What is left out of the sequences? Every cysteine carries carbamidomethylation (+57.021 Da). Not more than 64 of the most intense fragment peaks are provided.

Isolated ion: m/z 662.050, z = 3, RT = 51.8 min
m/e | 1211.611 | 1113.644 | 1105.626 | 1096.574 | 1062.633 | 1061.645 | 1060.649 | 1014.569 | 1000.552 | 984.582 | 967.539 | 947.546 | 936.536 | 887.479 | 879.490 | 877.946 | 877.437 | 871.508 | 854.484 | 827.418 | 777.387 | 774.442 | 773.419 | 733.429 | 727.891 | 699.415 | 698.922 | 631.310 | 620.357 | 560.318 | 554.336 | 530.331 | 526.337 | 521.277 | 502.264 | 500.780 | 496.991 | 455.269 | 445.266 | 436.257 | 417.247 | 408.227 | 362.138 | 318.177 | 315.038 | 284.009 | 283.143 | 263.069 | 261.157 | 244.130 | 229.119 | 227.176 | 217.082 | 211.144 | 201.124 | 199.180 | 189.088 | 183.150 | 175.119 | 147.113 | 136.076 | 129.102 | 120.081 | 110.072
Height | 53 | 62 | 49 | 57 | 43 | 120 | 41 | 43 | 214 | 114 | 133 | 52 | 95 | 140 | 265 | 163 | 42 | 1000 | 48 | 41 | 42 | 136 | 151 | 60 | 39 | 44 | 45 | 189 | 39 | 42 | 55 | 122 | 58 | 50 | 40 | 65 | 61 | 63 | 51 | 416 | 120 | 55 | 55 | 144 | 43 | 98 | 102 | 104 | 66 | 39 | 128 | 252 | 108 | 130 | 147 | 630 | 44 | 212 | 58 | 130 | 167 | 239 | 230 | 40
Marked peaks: y1 +K = 147.11, y2 +N = 261.16, y3 +G = 318.18, y4 +V = 417.25, y5 +L = 530.33, y8 +PIM = 871.51, y8++ = 436.26, y13++ = 698.92, y16++ +DM[Oxidation]V = 879.49, b2 +LL = 227.18, b7 = 773.42, b9 +VQ = 1000.55, b9++ = 500.78, b10 +I = 1113.64, y1-H2O = 129.10, y2-NH3 = 244.13, b8-H2O = 854.48, a2 = 199.18, int. IP-CO = 183.15, int. LD-CO = 201.12, int. IP = 211.14, int. LD = 229.12, int. DM[Oxidation] = 263.07, int. DM[Oxidation]V = 362.14, int. IPIM = 455.27, int. PIMLV = 554.34
What it could be:
1) LLDM[Oxidation]VGKVQIPIMLVGNK: 99%
PTMs: oxidation on M4; Formula: C89H158N22O24S2; Monoisotopic mass: 1983.1261 Da; Backbone bonds with an ion: 10 of 17; Organism: Homo sapiens; Order not fixed by the main ion series: D3-V5, G6-K7, V8-Q9, P11-M13

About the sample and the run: Organism(s): Homo sapiens. enzyme=trypsin. Which fragmentation method? HCD.